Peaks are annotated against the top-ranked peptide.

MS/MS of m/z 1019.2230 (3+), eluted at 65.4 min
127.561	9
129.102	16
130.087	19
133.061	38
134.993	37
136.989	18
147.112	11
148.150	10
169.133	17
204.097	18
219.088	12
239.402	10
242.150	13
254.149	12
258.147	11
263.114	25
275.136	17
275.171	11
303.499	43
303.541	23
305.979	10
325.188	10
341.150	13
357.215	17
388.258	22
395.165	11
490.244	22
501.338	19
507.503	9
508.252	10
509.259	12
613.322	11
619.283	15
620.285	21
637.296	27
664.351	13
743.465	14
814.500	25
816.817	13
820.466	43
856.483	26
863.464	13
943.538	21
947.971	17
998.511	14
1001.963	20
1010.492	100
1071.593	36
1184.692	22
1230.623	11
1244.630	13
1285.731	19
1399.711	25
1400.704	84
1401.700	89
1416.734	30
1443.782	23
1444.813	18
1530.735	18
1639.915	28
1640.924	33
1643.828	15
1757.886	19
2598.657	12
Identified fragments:
| m/z | ion |
|---|---|
| 129.102 | y1-H2O |
| 130.087 | y1-NH3 |
| 147.112 | y1 |
| 254.149 | int(PVG) |
| 258.147 | y2-NH3 |
| 275.171 | y2 |
| 325.188 | int(APVG) |
| 357.215 | int(KEV) |
| 388.258 | y3 |
| 501.338 | y4 |
| 664.351 | b12-H2O++ |
| 743.465 | y6 |
| 814.500 | y7 |
| 820.466 | y15++ |
| 943.538 | y8 |
| 1071.593 | y9 |
| 1184.692 | y10 |
| 1285.731 | y11 |
| 1399.711 | b13-NH3 |
| 1416.734 | b13 |
| 1443.782 | y13 |
| 1639.915 | y15 |
| 1640.924 | y15 isotope |
Interpretation: IKEVMTSENLVTAPVGTTLQEAELLLQK
Est. probability: 90%
Chemical formula: C134H231N33O45S | Calculated mass: 3054.6523 Da | Share of listed intensity explained: 34% | Observed mass: 3054.647 Da

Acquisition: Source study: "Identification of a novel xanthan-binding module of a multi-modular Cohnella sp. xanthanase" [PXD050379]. Material from Cohnella sp. was analysed. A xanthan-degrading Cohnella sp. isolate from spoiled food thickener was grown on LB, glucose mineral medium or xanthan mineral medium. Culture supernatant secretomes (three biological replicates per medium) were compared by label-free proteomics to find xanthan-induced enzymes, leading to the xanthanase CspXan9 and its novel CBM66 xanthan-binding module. The peptides come from proteins digested with trypsin. Instrument and fragmentation method: Q Exactive HF, HCD.